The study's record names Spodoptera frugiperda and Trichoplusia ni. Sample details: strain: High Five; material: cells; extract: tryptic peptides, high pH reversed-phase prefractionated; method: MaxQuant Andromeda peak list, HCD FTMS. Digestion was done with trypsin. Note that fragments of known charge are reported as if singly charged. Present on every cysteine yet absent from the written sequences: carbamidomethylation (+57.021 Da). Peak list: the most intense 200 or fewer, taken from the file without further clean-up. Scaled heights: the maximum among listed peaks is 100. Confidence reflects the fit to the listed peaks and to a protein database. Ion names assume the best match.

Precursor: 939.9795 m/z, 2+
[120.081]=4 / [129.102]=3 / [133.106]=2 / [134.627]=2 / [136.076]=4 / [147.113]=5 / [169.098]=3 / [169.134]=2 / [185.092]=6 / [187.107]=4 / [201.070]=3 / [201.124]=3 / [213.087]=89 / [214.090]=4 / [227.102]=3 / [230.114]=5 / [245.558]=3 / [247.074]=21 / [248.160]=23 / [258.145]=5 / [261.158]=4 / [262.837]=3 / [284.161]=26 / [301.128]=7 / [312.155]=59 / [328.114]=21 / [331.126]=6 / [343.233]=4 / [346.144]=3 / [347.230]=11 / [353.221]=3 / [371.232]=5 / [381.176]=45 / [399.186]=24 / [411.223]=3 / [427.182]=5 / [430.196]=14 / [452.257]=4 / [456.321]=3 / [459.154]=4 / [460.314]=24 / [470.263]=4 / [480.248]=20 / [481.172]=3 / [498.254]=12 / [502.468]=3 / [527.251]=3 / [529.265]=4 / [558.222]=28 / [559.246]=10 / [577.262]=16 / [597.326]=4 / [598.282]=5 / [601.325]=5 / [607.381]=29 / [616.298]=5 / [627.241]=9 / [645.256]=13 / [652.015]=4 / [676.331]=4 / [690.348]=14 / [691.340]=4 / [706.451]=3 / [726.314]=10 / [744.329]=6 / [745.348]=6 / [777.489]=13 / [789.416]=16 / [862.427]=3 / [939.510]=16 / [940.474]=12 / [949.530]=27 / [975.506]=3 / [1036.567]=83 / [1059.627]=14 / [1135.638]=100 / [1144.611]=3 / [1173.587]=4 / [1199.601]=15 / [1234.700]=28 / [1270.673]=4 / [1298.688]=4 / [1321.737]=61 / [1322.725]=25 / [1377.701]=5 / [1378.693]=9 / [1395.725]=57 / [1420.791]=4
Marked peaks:
  147.11 y1
  248.16 y2
  347.23 y3
  460.31 y4
  607.38 y5
  706.45 y6
  777.49 y7
  949.53 y9
  1036.57 y10
  1135.64 y11
  1234.70 y12
  1321.74 y13
  1420.79 y14
  247.07 b2
  459.15 b4
  558.22 b5
  645.26 b6
  744.33 b7
  129.10 y1-H2O
  627.24 b6-H2O
  726.31 b7-H2O
  169.10 int VS-H2O
  185.09 int DP-CO
  187.11 int VS
  201.12 int VT
  213.09 int DP
  261.16 int FL
  312.16 int PDV
  328.11 int DPD
  331.13 int SGDA
  399.19 int PDVS
  427.18 int DPDV
  498.25 int PDVSV
  597.33 int PDVSVV
  120.08 Imm-F
  214.09 int DP iso1
Potential peptides:
* MDPDVSVVSGDAVFLVTK [0.99]
Modifications: none
Intensity explained: 63%
Bonds covered: 14 of 17
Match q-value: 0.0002
Order not fixed by the main ion series: M1-D2, P3-D4, G10-D11